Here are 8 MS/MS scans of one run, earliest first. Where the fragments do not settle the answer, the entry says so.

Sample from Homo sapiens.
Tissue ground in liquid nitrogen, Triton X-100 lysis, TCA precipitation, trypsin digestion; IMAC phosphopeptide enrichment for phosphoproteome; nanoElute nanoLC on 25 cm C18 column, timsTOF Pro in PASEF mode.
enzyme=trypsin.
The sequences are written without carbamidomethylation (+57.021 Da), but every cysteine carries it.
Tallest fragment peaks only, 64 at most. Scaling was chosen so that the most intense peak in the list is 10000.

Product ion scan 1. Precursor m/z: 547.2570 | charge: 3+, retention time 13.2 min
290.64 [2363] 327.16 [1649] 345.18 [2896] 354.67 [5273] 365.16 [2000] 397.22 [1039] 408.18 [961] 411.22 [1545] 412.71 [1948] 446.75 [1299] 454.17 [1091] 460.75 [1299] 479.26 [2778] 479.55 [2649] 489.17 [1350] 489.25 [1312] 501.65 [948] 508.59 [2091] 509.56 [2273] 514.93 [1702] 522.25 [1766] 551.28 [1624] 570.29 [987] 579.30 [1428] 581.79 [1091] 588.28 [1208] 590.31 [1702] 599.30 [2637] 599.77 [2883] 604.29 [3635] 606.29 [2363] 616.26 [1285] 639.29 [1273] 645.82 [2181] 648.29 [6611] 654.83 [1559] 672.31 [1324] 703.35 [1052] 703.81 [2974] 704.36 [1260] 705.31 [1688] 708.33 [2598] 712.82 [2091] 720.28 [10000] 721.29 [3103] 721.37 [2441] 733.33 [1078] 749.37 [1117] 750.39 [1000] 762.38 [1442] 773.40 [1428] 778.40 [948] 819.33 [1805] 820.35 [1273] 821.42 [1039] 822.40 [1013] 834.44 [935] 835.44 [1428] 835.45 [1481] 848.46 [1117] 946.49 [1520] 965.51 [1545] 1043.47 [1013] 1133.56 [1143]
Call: SKEPHELVGSS(+79.97)PHR (85%); else SKEPHELVGS(+79.97)SPHR (10%)
Mods: phosphorylation on S11; Molecular formula: C66H107N22O25P; Precursor mass error: -1.4 ppm
Fragment matches for the first candidate:
290.64 [2363](?) 327.16 [1649](b3-H2O+) 345.18 [2896](b3+) 354.67 [5273](b6++) 365.16 [2000](?) 397.22 [1039](?) 408.18 [961](?) 411.22 [1545](b7++) 412.71 [1948](?) 446.75 [1299](?) 454.17 [1091](?) 460.75 [1299](b8++) 479.26 [2778](int. HELV) 479.55 [2649](?) 489.17 [1350](?) 489.25 [1312](b9++) 501.65 [948](?) 508.59 [2091](?) 509.56 [2273](?) 514.93 [1702](?) 522.25 [1766](y9-H2O++) 551.28 [1624](?) 570.29 [987](?) 579.30 [1428](b5+) 581.79 [1091](?) 588.28 [1208](?) 590.31 [1702](?) 599.30 [2637](y11-H3PO4++) 599.77 [2883](y10++) 604.29 [3635](?) 606.29 [2363](?) 616.26 [1285](b11++) 639.29 [1273](y11-H2O++) 645.82 [2181](?) 648.29 [6611](y11++) 654.83 [1559](?) 672.31 [1324](?) 703.35 [1052](?) 703.81 [2974](y12-H2O++) 704.36 [1260](?) 705.31 [1688](?) 708.33 [2598](b6+) 712.82 [2091](y12++) 720.28 [10000](y6+) 721.29 [3103](?) 721.37 [2441](y7-H3PO4+) 733.33 [1078](b13++) 749.37 [1117](?) 750.39 [1000](?) 762.38 [1442](?) 773.40 [1428](?) 778.40 [948](?) 819.33 [1805](?) 820.35 [1273](?) 821.42 [1039](b7+) 822.40 [1013](?) 834.44 [935](y8-H3PO4+) 835.44 [1428](?) 835.45 [1481](?) 848.46 [1117](?) 946.49 [1520](?) 965.51 [1545](?) 1043.47 [1013](y9-H2O+) 1133.56 [1143](b11-H3PO4+)

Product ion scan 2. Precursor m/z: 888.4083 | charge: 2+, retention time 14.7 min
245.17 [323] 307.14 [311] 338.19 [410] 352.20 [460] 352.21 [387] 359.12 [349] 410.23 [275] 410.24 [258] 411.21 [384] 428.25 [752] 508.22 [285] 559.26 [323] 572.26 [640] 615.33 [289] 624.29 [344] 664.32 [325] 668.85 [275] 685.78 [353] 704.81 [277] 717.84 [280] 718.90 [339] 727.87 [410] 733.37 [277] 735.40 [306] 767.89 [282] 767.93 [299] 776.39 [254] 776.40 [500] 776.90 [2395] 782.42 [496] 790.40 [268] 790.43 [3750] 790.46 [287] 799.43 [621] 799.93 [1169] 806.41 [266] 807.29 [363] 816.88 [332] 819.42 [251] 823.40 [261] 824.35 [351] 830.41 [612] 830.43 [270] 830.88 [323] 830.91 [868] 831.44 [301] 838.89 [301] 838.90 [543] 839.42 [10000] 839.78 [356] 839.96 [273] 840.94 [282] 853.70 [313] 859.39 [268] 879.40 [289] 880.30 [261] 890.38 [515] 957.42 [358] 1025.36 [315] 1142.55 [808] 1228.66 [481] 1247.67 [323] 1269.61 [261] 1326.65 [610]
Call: GS(+79.97)PKPSPQPSPKPS(+79.97)PK (85%); else another sequence or form (15%)
Mods: phosphorylation on S2 and phosphorylation on S14; Molecular formula: C72H120N20O28P2; Precursor mass error: -2.0 ppm
Fragment matches:
245.17 [323](?) 307.14 [311](?) 338.19 [410](?) 352.20 [460](b4-H3PO4+) 352.21 [387](?) 359.12 [349](?) 410.23 [275](?) 410.24 [258](y4-H3PO4+) 411.21 [384](?) 428.25 [752](?) 508.22 [285](y4+) 559.26 [323](?) 572.26 [640](?) 615.33 [289](?) 624.29 [344](?) 664.32 [325](?) 668.85 [275](?) 685.78 [353](?) 704.81 [277](?) 717.84 [280](b14-H3PO4++) 718.90 [339](?) 727.87 [410](y13++) 733.37 [277](y6+) 735.40 [306](?) 767.89 [282](y14-NH3++) 767.93 [299](?) 776.39 [254](?) 776.40 [500](y14++) 776.90 [2395](?) 782.42 [496](?) 790.40 [268](?) 790.43 [3750](?) 790.46 [287](?) 799.43 [621](?) 799.93 [1169](?) 806.41 [266](?) 807.29 [363](?) 816.88 [332](?) 819.42 [251](?) 823.40 [261](?) 824.35 [351](?) 830.41 [612](?) 830.43 [270](?) 830.88 [323](?) 830.91 [868](?) 831.44 [301](?) 838.89 [301](?) 838.90 [543](?) 839.42 [10000](precursor-H3PO4++) 839.78 [356](?) 839.96 [273](?) 840.94 [282](?) 853.70 [313](?) 859.39 [268](?) 879.40 [289](precursor-H2O++) 880.30 [261](?) 890.38 [515](?) 957.42 [358](?) 1025.36 [315](?) 1142.55 [808](y10+) 1228.66 [481](y12-H3PO4+) 1247.67 [323](?) 1269.61 [261](?) 1326.65 [610](y12+)

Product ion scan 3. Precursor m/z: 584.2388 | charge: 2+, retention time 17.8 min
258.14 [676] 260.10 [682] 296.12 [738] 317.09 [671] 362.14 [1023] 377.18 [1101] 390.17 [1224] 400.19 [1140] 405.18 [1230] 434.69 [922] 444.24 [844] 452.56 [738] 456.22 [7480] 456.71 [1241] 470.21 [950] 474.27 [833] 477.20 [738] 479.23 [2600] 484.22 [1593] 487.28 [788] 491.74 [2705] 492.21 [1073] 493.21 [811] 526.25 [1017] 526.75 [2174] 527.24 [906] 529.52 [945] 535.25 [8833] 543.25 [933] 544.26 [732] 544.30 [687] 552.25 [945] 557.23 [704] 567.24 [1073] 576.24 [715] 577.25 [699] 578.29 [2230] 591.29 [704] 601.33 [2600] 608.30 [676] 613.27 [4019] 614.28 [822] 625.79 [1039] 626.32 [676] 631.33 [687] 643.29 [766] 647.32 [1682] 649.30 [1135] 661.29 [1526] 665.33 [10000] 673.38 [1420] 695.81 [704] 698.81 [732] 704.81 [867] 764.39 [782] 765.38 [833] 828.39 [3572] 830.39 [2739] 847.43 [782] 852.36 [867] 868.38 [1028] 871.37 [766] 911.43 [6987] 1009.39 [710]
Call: SAT(+79.97)YSVGM(+15.99)QK (98%)
Mods: phosphorylation on T3 and oxidation on M8; Molecular formula: C45H75N12O20PS; Precursor mass error: -4.1 ppm
Fragment matches:
258.14 [676](y2-NH3+) 260.10 [682](?) 296.12 [738](?) 317.09 [671](?) 362.14 [1023](?) 377.18 [1101](?) 390.17 [1224](?) 400.19 [1140](?) 405.18 [1230](?) 434.69 [922](?) 444.24 [844](?) 452.56 [738](?) 456.22 [7480](y8-H3PO4++) 456.71 [1241](?) 470.21 [950](?) 474.27 [833](?) 477.20 [738](?) 479.23 [2600](y4+) 484.22 [1593](?) 487.28 [788](?) 491.74 [2705](y9-H3PO4++) 492.21 [1073](b5-H3PO4+) 493.21 [811](?) 526.25 [1017](?) 526.75 [2174](?) 527.24 [906](?) 529.52 [945](?) 535.25 [8833](precursor-H3PO4++) 543.25 [933](?) 544.26 [732](?) 544.30 [687](?) 552.25 [945](?) 557.23 [704](?) 567.24 [1073](?) 576.24 [715](?) 577.25 [699](?) 578.29 [2230](y5+) 591.29 [704](?) 601.33 [2600](y6-CH4SO+) 608.30 [676](?) 613.27 [4019](?) 614.28 [822](?) 625.79 [1039](?) 626.32 [676](?) 631.33 [687](?) 643.29 [766](?) 647.32 [1682](y6-H2O+) 649.30 [1135](?) 661.29 [1526](?) 665.33 [10000](y6+) 673.38 [1420](?) 695.81 [704](?) 698.81 [732](?) 704.81 [867](?) 764.39 [782](y7-CH4SO+) 765.38 [833](?) 828.39 [3572](y7+) 830.39 [2739](?) 847.43 [782](?) 852.36 [867](?) 868.38 [1028](?) 871.37 [766](?) 911.43 [6987](y8-H3PO4+) 1009.39 [710](?)

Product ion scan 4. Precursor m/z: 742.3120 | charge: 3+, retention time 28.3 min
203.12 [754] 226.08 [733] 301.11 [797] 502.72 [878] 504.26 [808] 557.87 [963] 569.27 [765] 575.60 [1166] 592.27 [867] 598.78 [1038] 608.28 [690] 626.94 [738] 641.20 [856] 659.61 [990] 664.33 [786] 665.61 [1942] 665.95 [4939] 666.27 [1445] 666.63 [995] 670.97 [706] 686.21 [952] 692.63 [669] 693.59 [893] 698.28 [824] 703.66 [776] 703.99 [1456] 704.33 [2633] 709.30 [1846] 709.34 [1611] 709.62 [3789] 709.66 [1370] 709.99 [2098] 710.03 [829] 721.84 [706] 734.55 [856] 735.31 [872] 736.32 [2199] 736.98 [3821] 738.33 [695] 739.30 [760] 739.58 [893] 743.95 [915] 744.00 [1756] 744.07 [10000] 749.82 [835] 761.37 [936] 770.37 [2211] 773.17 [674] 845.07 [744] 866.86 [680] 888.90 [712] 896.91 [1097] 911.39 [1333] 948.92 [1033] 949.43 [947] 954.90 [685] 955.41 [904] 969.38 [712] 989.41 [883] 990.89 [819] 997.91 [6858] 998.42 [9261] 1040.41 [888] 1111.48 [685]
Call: VMSSS(+79.97)NPDLAGTHSAADEEVK (40%); else VMSS(+79.97)SNPDLAGTHSAADEEVK (25%); else VMS(+79.97)SSNPDLAGTHSAADEEVK (20%); else another sequence or form (15%)
Fragment matches for the first candidate:
203.12 [754](a2+) 226.08 [733](?) 301.11 [797](?) 502.72 [878](?) 504.26 [808](y4+) 557.87 [963](?) 569.27 [765](?) 575.60 [1166](?) 592.27 [867](?) 598.78 [1038](y12-H2O++) 608.28 [690](?) 626.94 [738](?) 641.20 [856](?) 659.61 [990](?) 664.33 [786](y13++) 665.61 [1942](y19+++) 665.95 [4939](?) 666.27 [1445](?) 666.63 [995](?) 670.97 [706](?) 686.21 [952](b6+) 692.63 [669](?) 693.59 [893](?) 698.28 [824](?) 703.66 [776](?) 703.99 [1456](?) 704.33 [2633](?) 709.30 [1846](y20+++) 709.34 [1611](?) 709.62 [3789](?) 709.66 [1370](precursor-H3PO4+++) 709.99 [2098](precursor-H3PO4+++ isotope) 710.03 [829](?) 721.84 [706](y14++) 734.55 [856](?) 735.31 [872](?) 736.32 [2199](precursor-H2O+++) 736.98 [3821](?) 738.33 [695](?) 739.30 [760](?) 739.58 [893](?) 743.95 [915](?) 744.00 [1756](?) 744.07 [10000](?) 749.82 [835](?) 761.37 [936](y7+) 770.37 [2211](y15++) 773.17 [674](?) 845.07 [744](?) 866.86 [680](?) 888.90 [712](?) 896.91 [1097](?) 911.39 [1333](?) 948.92 [1033](y19-H3PO4++) 949.43 [947](?) 954.90 [685](?) 955.41 [904](?) 969.38 [712](?) 989.41 [883](y19-NH3++) 990.89 [819](?) 997.91 [6858](y19++) 998.42 [9261](y19++ isotope) 1040.41 [888](?) 1111.48 [685](?)

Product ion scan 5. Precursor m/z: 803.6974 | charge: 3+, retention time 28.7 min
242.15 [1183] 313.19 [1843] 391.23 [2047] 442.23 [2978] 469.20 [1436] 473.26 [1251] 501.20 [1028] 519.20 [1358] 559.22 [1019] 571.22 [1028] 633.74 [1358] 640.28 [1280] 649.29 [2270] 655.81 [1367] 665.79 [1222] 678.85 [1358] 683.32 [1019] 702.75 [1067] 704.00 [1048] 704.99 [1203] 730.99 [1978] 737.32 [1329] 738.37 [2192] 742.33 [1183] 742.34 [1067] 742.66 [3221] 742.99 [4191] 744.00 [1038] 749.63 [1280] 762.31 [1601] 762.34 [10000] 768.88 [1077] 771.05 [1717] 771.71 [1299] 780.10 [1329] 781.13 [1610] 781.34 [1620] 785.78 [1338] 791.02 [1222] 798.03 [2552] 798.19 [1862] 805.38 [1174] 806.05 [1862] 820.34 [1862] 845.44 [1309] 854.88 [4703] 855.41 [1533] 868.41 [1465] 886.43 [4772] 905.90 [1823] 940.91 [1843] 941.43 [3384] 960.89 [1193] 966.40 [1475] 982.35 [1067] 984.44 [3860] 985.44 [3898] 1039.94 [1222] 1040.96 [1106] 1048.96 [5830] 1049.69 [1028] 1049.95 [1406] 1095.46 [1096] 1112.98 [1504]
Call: ALQESATGQPEPTSS(+79.97)PDNKPFK (65%); else ALQESATGQPEPTS(+79.97)SPDNKPFK (15%); else ALQESATGQPEPT(+79.97)SSPDNKPFK (5%)
Fragment matches for the first candidate:
242.15 [1183](?) 313.19 [1843](b3+) 391.23 [2047](y3+) 442.23 [2978](b4+) 469.20 [1436](?) 473.26 [1251](?) 501.20 [1028](?) 519.20 [1358](?) 559.22 [1019](?) 571.22 [1028](?) 633.74 [1358](?) 640.28 [1280](y11-H2O++) 649.29 [2270](y11++) 655.81 [1367](?) 665.79 [1222](?) 678.85 [1358](?) 683.32 [1019](b7-H2O+) 702.75 [1067](?) 704.00 [1048](?) 704.99 [1203](?) 730.99 [1978](?) 737.32 [1329](?) 738.37 [2192](?) 742.33 [1183](y20+++) 742.34 [1067](?) 742.66 [3221](?) 742.99 [4191](?) 744.00 [1038](?) 749.63 [1280](?) 762.31 [1601](?) 762.34 [10000](y13++) 768.88 [1077](?) 771.05 [1717](precursor-H3PO4+++) 771.71 [1299](?) 780.10 [1329](?) 781.13 [1610](?) 781.34 [1620](?) 785.78 [1338](?) 791.02 [1222](?) 798.03 [2552](precursor-NH3+++) 798.19 [1862](?) 805.38 [1174](?) 806.05 [1862](?) 820.34 [1862](?) 845.44 [1309](y7+) 854.88 [4703](y15++) 855.41 [1533](?) 868.41 [1465](b9-H2O+) 886.43 [4772](b9+) 905.90 [1823](?) 940.91 [1843](y17++) 941.43 [3384](?) 960.89 [1193](?) 966.40 [1475](?) 982.35 [1067](?) 984.44 [3860](y18++) 985.44 [3898](?) 1039.94 [1222](y19-H2O++) 1040.96 [1106](?) 1048.96 [5830](y19++) 1049.69 [1028](?) 1049.95 [1406](b20-NH3++) 1095.46 [1096](?) 1112.98 [1504](y20++)

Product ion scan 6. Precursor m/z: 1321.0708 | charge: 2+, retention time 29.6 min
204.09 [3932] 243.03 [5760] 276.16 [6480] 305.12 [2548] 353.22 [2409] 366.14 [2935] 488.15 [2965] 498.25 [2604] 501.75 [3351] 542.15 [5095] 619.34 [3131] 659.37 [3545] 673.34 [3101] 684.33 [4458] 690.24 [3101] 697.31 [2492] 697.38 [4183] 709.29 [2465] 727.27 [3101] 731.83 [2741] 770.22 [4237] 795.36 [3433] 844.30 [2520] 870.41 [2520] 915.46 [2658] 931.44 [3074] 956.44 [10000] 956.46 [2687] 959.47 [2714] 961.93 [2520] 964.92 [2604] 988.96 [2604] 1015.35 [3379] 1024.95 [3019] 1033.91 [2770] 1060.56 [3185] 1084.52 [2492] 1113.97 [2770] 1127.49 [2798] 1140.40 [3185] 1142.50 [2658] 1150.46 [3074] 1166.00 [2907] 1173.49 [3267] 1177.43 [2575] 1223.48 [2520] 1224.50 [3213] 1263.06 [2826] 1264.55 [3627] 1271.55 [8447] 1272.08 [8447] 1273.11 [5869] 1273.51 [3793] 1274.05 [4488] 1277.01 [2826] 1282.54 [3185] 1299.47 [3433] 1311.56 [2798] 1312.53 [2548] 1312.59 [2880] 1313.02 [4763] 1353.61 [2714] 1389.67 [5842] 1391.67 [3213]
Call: TEEPLGSPHPSGTVES(+79.97)PGEGPQDTR (55%); else another sequence or form (45%)
Fragment matches:
204.09 [3932](?) 243.03 [5760](?) 276.16 [6480](y2+) 305.12 [2548](?) 353.22 [2409](?) 366.14 [2935](?) 488.15 [2965](?) 498.25 [2604](?) 501.75 [3351](?) 542.15 [5095](?) 619.34 [3131](?) 659.37 [3545](?) 673.34 [3101](y6+) 684.33 [4458](?) 690.24 [3101](?) 697.31 [2492](?) 697.38 [4183](?) 709.29 [2465](?) 727.27 [3101](?) 731.83 [2741](?) 770.22 [4237](?) 795.36 [3433](?) 844.30 [2520](?) 870.41 [2520](?) 915.46 [2658](?) 931.44 [3074](?) 956.44 [10000](y9+) 956.46 [2687](?) 959.47 [2714](?) 961.93 [2520](?) 964.92 [2604](?) 988.96 [2604](?) 1015.35 [3379](?) 1024.95 [3019](?) 1033.91 [2770](?) 1060.56 [3185](?) 1084.52 [2492](?) 1113.97 [2770](?) 1127.49 [2798](?) 1140.40 [3185](?) 1142.50 [2658](?) 1150.46 [3074](?) 1166.00 [2907](?) 1173.49 [3267](?) 1177.43 [2575](?) 1223.48 [2520](?) 1224.50 [3213](?) 1263.06 [2826](?) 1264.55 [3627](?) 1271.55 [8447](?) 1272.08 [8447](precursor-H3PO4++) 1273.11 [5869](?) 1273.51 [3793](?) 1274.05 [4488](?) 1277.01 [2826](?) 1282.54 [3185](?) 1299.47 [3433](?) 1311.56 [2798](?) 1312.53 [2548](?) 1312.59 [2880](precursor-NH3++) 1313.02 [4763](?) 1353.61 [2714](?) 1389.67 [5842](b14+) 1391.67 [3213](?)

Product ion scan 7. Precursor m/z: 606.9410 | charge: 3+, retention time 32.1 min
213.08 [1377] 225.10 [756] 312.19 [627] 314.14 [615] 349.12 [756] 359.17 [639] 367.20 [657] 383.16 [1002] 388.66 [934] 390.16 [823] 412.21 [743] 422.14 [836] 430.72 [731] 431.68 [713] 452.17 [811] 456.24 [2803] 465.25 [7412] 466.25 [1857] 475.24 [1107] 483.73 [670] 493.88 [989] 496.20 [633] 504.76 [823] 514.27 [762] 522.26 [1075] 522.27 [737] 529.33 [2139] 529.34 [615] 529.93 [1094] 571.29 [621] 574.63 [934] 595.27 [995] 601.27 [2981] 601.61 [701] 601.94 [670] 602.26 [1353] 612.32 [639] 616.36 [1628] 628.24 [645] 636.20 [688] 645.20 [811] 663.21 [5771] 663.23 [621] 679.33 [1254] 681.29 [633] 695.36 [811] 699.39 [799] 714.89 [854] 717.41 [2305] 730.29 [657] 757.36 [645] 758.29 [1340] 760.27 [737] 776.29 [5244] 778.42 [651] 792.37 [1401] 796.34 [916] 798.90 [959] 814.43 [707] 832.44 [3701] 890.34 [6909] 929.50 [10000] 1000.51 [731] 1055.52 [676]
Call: SHSS(+79.97)PSLNPDTSPITAK (70%); else SHS(+79.97)SPSLNPDTSPITAK (25%)
Fragment matches for the first candidate:
213.08 [1377](?) 225.10 [756](b2+) 312.19 [627](?) 314.14 [615](?) 349.12 [756](?) 359.17 [639](?) 367.20 [657](?) 383.16 [1002](?) 388.66 [934](b7++) 390.16 [823](?) 412.21 [743](?) 422.14 [836](?) 430.72 [731](?) 431.68 [713](?) 452.17 [811](?) 456.24 [2803](y9-H2O++) 465.25 [7412](y9++) 466.25 [1857](?) 475.24 [1107](?) 483.73 [670](?) 493.88 [989](?) 496.20 [633](?) 504.76 [823](?) 514.27 [762](?) 522.26 [1075](?) 522.27 [737](y10++) 529.33 [2139](?) 529.34 [615](y5+) 529.93 [1094](?) 571.29 [621](?) 574.63 [934](?) 595.27 [995](?) 601.27 [2981](precursor-NH3+++) 601.61 [701](?) 601.94 [670](?) 602.26 [1353](?) 612.32 [639](?) 616.36 [1628](y6+) 628.24 [645](?) 636.20 [688](?) 645.20 [811](b6-H2O+) 663.21 [5771](b6+) 663.23 [621](?) 679.33 [1254](?) 681.29 [633](?) 695.36 [811](?) 699.39 [799](y7-H2O+) 714.89 [854](?) 717.41 [2305](y7+) 730.29 [657](?) 757.36 [645](?) 758.29 [1340](b7-H2O+) 760.27 [737](?) 776.29 [5244](b7+) 778.42 [651](?) 792.37 [1401](b8-H3PO4+) 796.34 [916](?) 798.90 [959](?) 814.43 [707](y8-H2O+) 832.44 [3701](y8+) 890.34 [6909](b8+) 929.50 [10000](y9+) 1000.51 [731](?) 1055.52 [676](?)

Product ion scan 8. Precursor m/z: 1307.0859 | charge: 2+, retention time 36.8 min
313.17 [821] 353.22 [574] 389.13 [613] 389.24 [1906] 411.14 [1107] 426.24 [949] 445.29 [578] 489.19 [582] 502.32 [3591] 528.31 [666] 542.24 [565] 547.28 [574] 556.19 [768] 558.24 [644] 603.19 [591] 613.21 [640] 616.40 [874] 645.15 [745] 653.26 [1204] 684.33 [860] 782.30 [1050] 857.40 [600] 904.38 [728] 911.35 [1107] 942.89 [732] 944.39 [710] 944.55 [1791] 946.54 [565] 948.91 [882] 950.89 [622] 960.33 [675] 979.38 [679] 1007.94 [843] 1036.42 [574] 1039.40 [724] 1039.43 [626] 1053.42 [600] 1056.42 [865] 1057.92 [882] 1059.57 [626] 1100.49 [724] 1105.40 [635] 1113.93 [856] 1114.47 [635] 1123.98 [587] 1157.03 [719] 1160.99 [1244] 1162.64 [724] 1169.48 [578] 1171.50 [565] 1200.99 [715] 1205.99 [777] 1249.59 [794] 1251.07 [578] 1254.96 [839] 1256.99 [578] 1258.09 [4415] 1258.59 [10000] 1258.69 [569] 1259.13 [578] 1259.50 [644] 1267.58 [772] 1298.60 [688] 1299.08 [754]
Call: S(+79.97)RSIEEEQEQEEDGGSQLILEK (65%); else SRS(+79.97)IEEEQEQEEDGGSQLILEK (35%)
Fragment matches for the first candidate:
313.17 [821](?) 353.22 [574](?) 389.13 [613](?) 389.24 [1906](y3+) 411.14 [1107](b3+) 426.24 [949](?) 445.29 [578](?) 489.19 [582](?) 502.32 [3591](y4+) 528.31 [666](?) 542.24 [565](?) 547.28 [574](?) 556.19 [768](?) 558.24 [644](?) 603.19 [591](?) 613.21 [640](?) 616.40 [874](?) 645.15 [745](?) 653.26 [1204](b5+) 684.33 [860](b6-H3PO4+) 782.30 [1050](b6+) 857.40 [600](?) 904.38 [728](?) 911.35 [1107](b7+) 942.89 [732](?) 944.39 [710](?) 944.55 [1791](y9+) 946.54 [565](?) 948.91 [882](?) 950.89 [622](b17-H3PO4++) 960.33 [675](?) 979.38 [679](?) 1007.94 [843](?) 1036.42 [574](?) 1039.40 [724](b8+) 1039.43 [626](?) 1053.42 [600](?) 1056.42 [865](b18++) 1057.92 [882](?) 1059.57 [626](y10+) 1100.49 [724](?) 1105.40 [635](?) 1113.93 [856](?) 1114.47 [635](?) 1123.98 [587](?) 1157.03 [719](?) 1160.99 [1244](b20-NH3++) 1162.64 [724](?) 1169.48 [578](?) 1171.50 [565](?) 1200.99 [715](?) 1205.99 [777](?) 1249.59 [794](?) 1251.07 [578](?) 1254.96 [839](?) 1256.99 [578](?) 1258.09 [4415](precursor-H3PO4++) 1258.59 [10000](precursor-H3PO4++ isotope) 1258.69 [569](?) 1259.13 [578](?) 1259.50 [644](?) 1267.58 [772](?) 1298.60 [688](?) 1299.08 [754](?)